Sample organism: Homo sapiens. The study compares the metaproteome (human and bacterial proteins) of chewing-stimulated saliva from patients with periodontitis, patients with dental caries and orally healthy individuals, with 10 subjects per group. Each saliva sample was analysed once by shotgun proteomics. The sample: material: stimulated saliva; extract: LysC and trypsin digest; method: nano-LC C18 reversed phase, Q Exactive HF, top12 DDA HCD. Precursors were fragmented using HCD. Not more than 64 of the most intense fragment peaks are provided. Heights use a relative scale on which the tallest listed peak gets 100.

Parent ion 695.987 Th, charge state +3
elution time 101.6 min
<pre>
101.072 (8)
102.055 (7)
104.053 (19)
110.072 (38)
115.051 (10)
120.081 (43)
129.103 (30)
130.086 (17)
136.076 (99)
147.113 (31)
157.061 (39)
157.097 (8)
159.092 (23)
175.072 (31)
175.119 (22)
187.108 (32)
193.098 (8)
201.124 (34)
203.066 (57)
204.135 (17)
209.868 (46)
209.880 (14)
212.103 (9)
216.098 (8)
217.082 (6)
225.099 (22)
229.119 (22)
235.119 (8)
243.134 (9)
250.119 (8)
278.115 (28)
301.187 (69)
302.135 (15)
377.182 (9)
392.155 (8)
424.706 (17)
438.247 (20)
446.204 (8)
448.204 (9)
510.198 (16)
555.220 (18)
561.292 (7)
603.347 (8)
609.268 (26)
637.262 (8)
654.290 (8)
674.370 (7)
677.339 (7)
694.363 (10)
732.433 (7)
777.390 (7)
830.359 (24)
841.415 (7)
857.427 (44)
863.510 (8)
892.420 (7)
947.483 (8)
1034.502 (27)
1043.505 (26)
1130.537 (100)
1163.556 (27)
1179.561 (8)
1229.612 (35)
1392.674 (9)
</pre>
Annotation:
ion	m/z
y_1	147.113
y_2	204.135
y_3	301.187
y_4	438.247
y_6	694.363
y_7	857.427
y_8	1043.505
y_9	1130.537
y_10	1229.612
y_11	1392.674
y_15^2+	892.420
b_2	203.066
b_3	302.135
y_1-18	129.103
y_1-17	130.086
y_2-17	187.108
y_6-17	677.339
a_2	175.072
internal GG	115.051
internal VG	157.097
internal HP	235.119
internal YN-28	250.119
internal YN	278.115
internal NYV	377.182
internal GGYN	392.155
imm. Q	101.072
imm. H	110.072
imm. Y	136.076
imm. W	159.092
Possible peptides: {"SDVGGYNYVSWYQQHPGK isolated at M+1": "90%"}
Monoisotopic mass: 2083.9388 Da | Bonds covered: 12 of 17 | Precursor neutral mass: 2084.939 Da (M+1 peak) | Order not shown by the fragments: S1-D2, G4-N7